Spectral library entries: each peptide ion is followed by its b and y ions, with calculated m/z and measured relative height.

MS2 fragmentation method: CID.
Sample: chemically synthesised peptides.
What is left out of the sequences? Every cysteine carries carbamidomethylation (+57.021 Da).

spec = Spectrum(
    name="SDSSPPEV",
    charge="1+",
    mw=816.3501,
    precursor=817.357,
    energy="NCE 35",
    productMz=np.array([344.182, 441.234, 474.183, 528.266, 571.236, 700.278]),
    I=np.array([8, 100, 5, 14, 1, 20]),
    ion=["y3", "y4", "b5", "y5", "b6", "b7"]
)

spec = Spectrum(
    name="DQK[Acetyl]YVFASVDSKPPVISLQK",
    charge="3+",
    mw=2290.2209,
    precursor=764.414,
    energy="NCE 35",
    productMz=np.array([244.093, 412.203, 414.198, 441.276, 447.721, 475.287, 505.324, 548.840, 577.262, 588.372, 598.285, 606.353, 641.801, 655.888, 676.330, 687.440, 699.404, 705.849, 734.922, 784.493, 802.901, 808.456, 823.398, 852.436, 857.991, 881.545, 894.436, 939.522, 952.494, 981.468, 1009.640, 1024.575, 1073.065, 1080.536, 1088.604, 1096.672, 1211.699, 1282.595]),
    I=np.array([3, 1, 18, 4, 1, 2, 1, 3, 7, 3, 1, 2, 4, 9, 7, 3, 11, 3, 13, 3, 2, 34, 5, 2, 45, 18, 7, 100, 2, 2, 4, 62, 7, 2, 11, 3, 2, 1]),
    ion=["b2", "b6^2", "b3", "y8^2", "b7^2", "y4", "y9^2", "y10^2", "b4", "y5", "b10^2", "y11^2", "b11^2", "y12^2", "b5", "y6", "y13^2", "b12^2", "y14^2", "y7", "b14^2", "y15^2", "b6", "b15^2", "y16^2", "y8", "b7", "y17^2", "b17^2", "b8", "y9", "y18^2", "b19^2", "b9", "y19^2", "y10", "y11", "b11"]
)

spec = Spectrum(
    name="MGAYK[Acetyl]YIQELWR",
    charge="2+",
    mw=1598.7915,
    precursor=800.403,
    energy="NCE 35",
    productMz=np.array([260.106, 361.198, 423.170, 474.282, 589.322, 593.275, 603.325, 670.854, 706.372, 713.347, 731.383, 734.883, 756.339, 844.468, 869.423, 997.481, 1007.531, 1126.524, 1177.636, 1239.608, 1340.700, 1411.737, 1425.687, 1468.758]),
    I=np.array([5, 35, 4, 23, 5, 29, 39, 31, 8, 3, 60, 3, 29, 47, 29, 18, 100, 16, 38, 32, 6, 1, 20, 2]),
    ion=["b3", "y2", "b4", "y3", "y8^2", "b5", "y4", "y9^2", "y10^2", "b11^2", "y5", "y11^2", "b6", "y6", "b7", "b8", "y7", "b9", "y8", "b10", "y9", "y10", "b11", "y11"]
)

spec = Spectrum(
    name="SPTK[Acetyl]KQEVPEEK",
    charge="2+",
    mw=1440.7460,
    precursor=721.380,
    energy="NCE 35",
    productMz=np.array([276.155, 405.198, 456.245, 502.251, 578.814, 583.806, 584.340, 601.319, 629.338, 648.328, 677.864, 712.399, 730.362, 841.441, 858.420, 940.510, 986.515, 1037.563, 1156.621, 1166.605, 1257.668, 1295.648]),
    I=np.array([14, 2, 9, 100, 12, 3, 11, 24, 31, 6, 9, 71, 4, 28, 20, 97, 22, 3, 9, 20, 4, 8]),
    ion=["y2", "y3", "b4", "y4", "y9^2", "b10^2", "b5", "y5", "y10^2", "b11^2", "y11^2", "b6", "y6", "b7", "y7", "b8", "y8", "b9", "y9", "b10", "y10", "b11"]
)

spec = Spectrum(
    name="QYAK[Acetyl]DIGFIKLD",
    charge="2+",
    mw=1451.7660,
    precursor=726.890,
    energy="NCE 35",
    productMz=np.array([247.129, 292.129, 363.166, 375.224, 488.308, 533.272, 539.782, 545.811, 581.329, 603.830, 635.376, 648.299, 660.372, 662.861, 692.398, 761.383, 805.482, 818.404, 920.509, 965.473, 1078.557, 1090.614, 1161.651, 1206.652]),
    I=np.array([15, 6, 14, 100, 40, 5, 1, 9, 7, 4, 21, 17, 48, 3, 90, 17, 49, 6, 61, 23, 75, 16, 31, 16]),
    ion=["y2", "b2", "b3", "y3", "y4", "b4", "b9^2", "y9^2", "y10^2", "b10^2", "y5", "b5", "b11^2", "y11^2", "y6", "b6", "y7", "b7", "y8", "b8", "b9", "y9", "y10", "b10"]
)

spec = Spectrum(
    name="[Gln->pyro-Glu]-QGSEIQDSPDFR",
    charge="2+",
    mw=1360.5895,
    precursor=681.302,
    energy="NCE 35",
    productMz=np.array([256.093, 322.187, 368.667, 385.135, 437.214, 489.238, 498.219, 534.267, 553.759, 597.275, 621.299, 625.786, 626.278, 736.326, 741.305, 828.337, 864.385, 977.469, 1040.417, 1187.485]),
    I=np.array([1, 9, 2, 26, 3, 5, 75, 100, 4, 4, 52, 2, 24, 69, 26, 96, 72, 10, 2, 12]),
    ion=["b3", "y2", "y6^2", "b4", "y3", "y8^2", "b5", "y4", "y9^2", "y10^2", "y5", "y11^2", "b6", "y6", "b7", "b8", "y7", "y8", "b10", "b11"]
)

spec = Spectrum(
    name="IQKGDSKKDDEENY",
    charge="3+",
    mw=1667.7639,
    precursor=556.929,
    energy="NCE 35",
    productMz=np.array([182.081, 242.150, 296.124, 379.214, 443.261, 500.775, 542.293, 564.246, 622.810, 650.270, 669.236, 687.331, 714.318, 744.352, 778.347, 912.358]),
    I=np.array([5, 6, 4, 1, 1, 3, 62, 9, 6, 7, 2, 35, 32, 100, 3, 1]),
    ion=["y1", "b2", "y2", "b7^2", "b8^2", "b9^2", "b5", "y9^2", "b11^2", "y11^2", "y5", "b12^2", "y12^2", "b13^2", "y13^2", "y7"]
)

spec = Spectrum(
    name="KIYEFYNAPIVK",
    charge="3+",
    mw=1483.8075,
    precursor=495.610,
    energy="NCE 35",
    productMz=np.array([147.113, 228.663, 242.186, 246.181, 264.181, 321.203, 341.184, 359.265, 402.734, 405.250, 422.716, 456.318, 476.269, 479.737, 515.256, 527.355, 534.292, 540.790, 620.324, 622.322, 641.398, 669.858, 681.361, 804.461, 844.424, 958.467, 1029.504]),
    I=np.array([4, 7, 3, 3, 4, 18, 5, 2, 32, 5, 25, 42, 4, 29, 25, 41, 23, 2, 5, 4, 100, 21, 90, 10, 13, 4, 2]),
    ion=["y1", "y4^2", "b2", "y2", "y5^2", "y6^2", "b5^2", "y3", "y7^2", "b3", "b6^2", "y4", "y8^2", "b7^2", "b8^2", "y5", "b4", "y9^2", "b10^2", "y10^2", "y6", "b11^2", "b5", "y7", "b6", "b7", "b8"]
)

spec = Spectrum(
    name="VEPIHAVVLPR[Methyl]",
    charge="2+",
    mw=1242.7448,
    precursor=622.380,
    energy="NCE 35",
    productMz=np.array([189.135, 229.118, 286.187, 299.208, 326.171, 373.713, 399.271, 403.256, 439.255, 459.798, 498.340, 508.324, 572.846, 576.314, 597.408, 647.351, 668.445, 746.420, 805.504, 845.488, 918.588, 958.572, 1015.641, 1055.625]),
    I=np.array([2, 2, 3, 1, 2, 1, 6, 19, 2, 1, 10, 100, 4, 7, 14, 5, 16, 4, 14, 4, 1, 3, 9, 2]),
    ion=["y1", "b2", "y2", "y5^2", "b3", "b7^2", "y3", "y7^2", "b4", "y8^2", "y4", "y9^2", "y10^2", "b5", "y5", "b6", "y6", "b7", "y7", "b8", "y8", "b9", "y9", "b10"]
)

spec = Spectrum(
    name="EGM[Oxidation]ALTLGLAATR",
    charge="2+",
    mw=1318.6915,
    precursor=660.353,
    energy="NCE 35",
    productMz=np.array([276.167, 334.107, 347.204, 405.144, 418.241, 518.228, 531.325, 567.321, 588.346, 595.832, 619.276, 701.430, 732.360, 789.381, 802.478, 902.465, 915.562, 973.502, 986.599, 1044.539, 1145.587]),
    I=np.array([11, 3, 27, 4, 43, 19, 17, 6, 95, 2, 10, 41, 17, 7, 100, 14, 20, 15, 13, 7, 4]),
    ion=["y2", "b3", "y3", "b4", "y4", "b5", "y5", "y11^2", "y6", "y12^2", "b6", "y7", "b7", "b8", "y8", "b9", "y9", "b10", "y10", "b11", "b12"]
)

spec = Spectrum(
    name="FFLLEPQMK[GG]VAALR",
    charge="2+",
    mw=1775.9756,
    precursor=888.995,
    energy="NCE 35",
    productMz=np.array([288.203, 295.144, 359.240, 408.228, 430.277, 521.312, 529.346, 564.321, 628.843, 650.355, 685.385, 741.927, 771.484, 815.461, 875.466, 902.524, 1006.507, 1030.583, 1127.635, 1248.645, 1256.678, 1347.713, 1369.762, 1418.750, 1482.846, 1489.787, 1602.871]),
    I=np.array([2, 7, 3, 11, 4, 3, 5, 24, 1, 9, 4, 11, 5, 1, 1, 4, 2, 2, 100, 2, 23, 3, 5, 2, 1, 2, 2]),
    ion=["y2", "b2", "y3", "b3", "y4", "b4", "y5", "y9^2", "y10^2", "b5", "y11^2", "y12^2", "y6", "y13^2", "b7", "y7", "b8", "y8", "y9", "b9", "y10", "b10", "y11", "b11", "y12", "b12", "b13"]
)

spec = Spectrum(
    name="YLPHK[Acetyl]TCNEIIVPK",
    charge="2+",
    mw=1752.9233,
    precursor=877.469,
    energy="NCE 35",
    productMz=np.array([343.234, 456.318, 511.266, 569.402, 593.271, 649.814, 681.372, 690.869, 698.445, 706.356, 739.395, 755.890, 782.420, 795.937, 804.416, 812.488, 972.518, 1073.566, 1185.536, 1243.672, 1298.620, 1380.730, 1411.704, 1477.783, 1510.772]),
    I=np.array([3, 2, 2, 3, 2, 8, 4, 4, 2, 4, 100, 1, 2, 2, 1, 2, 2, 10, 2, 7, 5, 3, 9, 2, 25]),
    ion=["y3", "y4", "b4", "y5", "b9^2", "b10^2", "b5", "y11^2", "y6", "b11^2", "y12^2", "b12^2", "b6", "y13^2", "b13^2", "y7", "y8", "y9", "b9", "y10", "b10", "y11", "b11", "y12", "b12"]
)

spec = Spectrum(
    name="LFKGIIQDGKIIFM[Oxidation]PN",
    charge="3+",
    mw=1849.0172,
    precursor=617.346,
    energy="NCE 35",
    productMz=np.array([230.114, 377.149, 524.217, 550.827, 663.911, 672.444, 737.445, 810.963]),
    I=np.array([20, 5, 6, 2, 12, 2, 23, 100]),
    ion=["y2", "y3", "y4", "b10^2", "b12^2", "b6", "b13^2", "b14^2"]
)